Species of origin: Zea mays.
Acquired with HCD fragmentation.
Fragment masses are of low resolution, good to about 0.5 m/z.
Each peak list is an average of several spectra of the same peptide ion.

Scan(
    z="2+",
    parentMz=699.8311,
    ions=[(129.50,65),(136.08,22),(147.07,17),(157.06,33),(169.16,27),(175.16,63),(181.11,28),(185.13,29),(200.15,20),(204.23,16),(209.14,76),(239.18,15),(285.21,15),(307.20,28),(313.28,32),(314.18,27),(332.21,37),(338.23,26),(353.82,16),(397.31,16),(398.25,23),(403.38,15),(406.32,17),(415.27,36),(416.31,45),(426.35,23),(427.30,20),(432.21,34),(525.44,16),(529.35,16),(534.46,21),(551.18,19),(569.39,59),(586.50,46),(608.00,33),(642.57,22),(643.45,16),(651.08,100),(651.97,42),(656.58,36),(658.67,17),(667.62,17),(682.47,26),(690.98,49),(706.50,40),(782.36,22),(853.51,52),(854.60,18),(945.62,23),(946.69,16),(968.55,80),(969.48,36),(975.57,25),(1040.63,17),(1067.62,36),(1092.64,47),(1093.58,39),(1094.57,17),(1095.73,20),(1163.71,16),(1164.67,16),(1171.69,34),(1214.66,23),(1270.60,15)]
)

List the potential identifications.
1. SPFVDFHHQER (0.99)

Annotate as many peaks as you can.
a2 or y1-18 = 157.06; y1 = 175.16; b2 = 185.13; b3 = 332.21; y5^2+ = 353.82; a4 = 403.38; y3 = 432.21; y8^2+ = 534.46; y4 = 569.39; y9^2+ = 608.00; y10^2+ = 656.58; prec-18^2+ = 690.98; y5 = 706.50; y6 = 853.51; y6 isotope = 854.60; y7 = 968.55; y7 isotope = 969.48; y8 = 1067.62; b9 = 1095.73; y9 = 1214.66

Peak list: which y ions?
y1, y3, y4, y5, y6, y7, y8, y9 and y10.

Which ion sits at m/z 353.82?
That's y5^2+ at m/z 353.82, in other words the last 5 residues (HHQER), charge 2+.

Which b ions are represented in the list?
b2, b3 and b9.